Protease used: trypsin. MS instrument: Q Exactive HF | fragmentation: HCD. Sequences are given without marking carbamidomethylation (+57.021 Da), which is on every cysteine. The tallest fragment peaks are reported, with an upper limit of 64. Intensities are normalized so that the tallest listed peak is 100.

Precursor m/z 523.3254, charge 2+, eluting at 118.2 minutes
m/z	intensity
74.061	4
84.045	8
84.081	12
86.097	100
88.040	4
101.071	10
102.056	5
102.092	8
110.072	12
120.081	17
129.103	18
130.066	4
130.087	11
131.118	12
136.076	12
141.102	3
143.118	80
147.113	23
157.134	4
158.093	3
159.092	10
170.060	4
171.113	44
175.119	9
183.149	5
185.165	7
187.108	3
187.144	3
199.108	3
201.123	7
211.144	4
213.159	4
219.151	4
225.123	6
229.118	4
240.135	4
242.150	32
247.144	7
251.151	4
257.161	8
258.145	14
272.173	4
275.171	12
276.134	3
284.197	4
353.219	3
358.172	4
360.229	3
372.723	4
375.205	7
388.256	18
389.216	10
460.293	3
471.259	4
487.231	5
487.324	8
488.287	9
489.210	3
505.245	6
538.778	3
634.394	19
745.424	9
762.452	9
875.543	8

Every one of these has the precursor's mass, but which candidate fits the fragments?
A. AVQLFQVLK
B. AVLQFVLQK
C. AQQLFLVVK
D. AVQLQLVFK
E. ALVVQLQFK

Answer: B, AVLQFVLQK. How many b and y ions does each candidate match? 5 for A, 9 for B, 1 for C, 4 for D and 3 for E.

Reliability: 99%
Identified fragments: 147.113 = y1 +K, 275.171 = y2 +Q, 388.256 = y3 +L, 487.324 = y4 +V, 634.394 = y5 +F, 762.452 = y6 +Q, 875.543 = y7 +L, 171.113 = b2 +AV, 284.197 = b3 +L, 129.103 = y1-H2O, 130.087 = y1-NH3, 257.161 = y2-H2O, 258.145 = y2-NH3, 745.424 = y6-NH3, 143.118 = a2, 185.165 = int(VL-CO), 213.159 = int(VL), 219.151 = int(FV-CO), 242.150 = int(LQ), 247.144 = int(FV), 276.134 = int(QF), 360.229 = int(FVL), 375.205 = int(QFV), 389.216 = int(LQF), 488.287 = int(VLQF), 84.045 = imm(Q-NH3), 84.081 = imm(K-NH3), 86.097 = imm(L/I), 101.071 = imm(Q), 120.081 = imm(F)